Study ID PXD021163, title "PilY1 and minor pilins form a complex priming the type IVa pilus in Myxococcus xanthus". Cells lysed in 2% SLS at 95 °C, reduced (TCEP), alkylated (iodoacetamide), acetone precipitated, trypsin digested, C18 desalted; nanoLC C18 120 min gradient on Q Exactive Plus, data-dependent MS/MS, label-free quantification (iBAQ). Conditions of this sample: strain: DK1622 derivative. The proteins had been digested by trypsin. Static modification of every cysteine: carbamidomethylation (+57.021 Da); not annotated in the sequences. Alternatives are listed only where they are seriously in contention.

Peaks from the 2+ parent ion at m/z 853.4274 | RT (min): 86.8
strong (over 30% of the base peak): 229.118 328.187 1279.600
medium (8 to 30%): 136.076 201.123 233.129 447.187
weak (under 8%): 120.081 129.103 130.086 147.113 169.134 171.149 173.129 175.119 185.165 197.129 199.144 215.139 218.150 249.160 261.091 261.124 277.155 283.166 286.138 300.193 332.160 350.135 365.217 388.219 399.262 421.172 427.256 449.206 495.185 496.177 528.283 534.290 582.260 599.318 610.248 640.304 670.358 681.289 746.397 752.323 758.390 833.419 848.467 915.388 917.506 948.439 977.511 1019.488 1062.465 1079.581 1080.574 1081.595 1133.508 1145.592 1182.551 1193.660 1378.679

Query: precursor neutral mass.
Applying (m/z − 1.00728) × 2 yields 1704.840 Da.

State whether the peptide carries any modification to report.
No modifications to list.

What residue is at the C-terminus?
Lysine (K)

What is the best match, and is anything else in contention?
VEVVPYADYAAYFAK
Confidence in the match: high

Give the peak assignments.
F immonium 120.081 | y1-H2O 129.103 | y1-NH3 130.086 | Y immonium 136.076 | y1 147.113 | int(VP-CO) 169.134 | int(VV-CO) 171.149 | int(VP) 197.129 | int(VV) 199.144 | a2 201.123 | y2 218.150 | b2 229.118 | int(PY-CO) 233.129 | int(PY) 261.124 | a3 300.193 | b3 328.187 | int(PYA) 332.160 | int(YAD) 350.135 | y3 365.217 | a4 399.262 | int(ADYA) 421.172 | b4 427.256 | int(PYAD) 447.187 | y4 528.283 | y5 599.318 | int(PYADY) 610.248 | y11 2+ 640.304 | y6 670.358 | int(PYADYA) 681.289 | y7 833.419 | y8 948.439 | y9 1019.488 | y10 1182.551 | y11 1279.600 | y12 1378.679

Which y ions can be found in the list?
y1, y2, y3, y4, y5, y6, y7, y8, y9, y10, y11 and y12.

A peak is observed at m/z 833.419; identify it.
The peak at m/z 833.419 belongs to y7, i.e. the last 7 residues (YAAYFAK), charge 1+.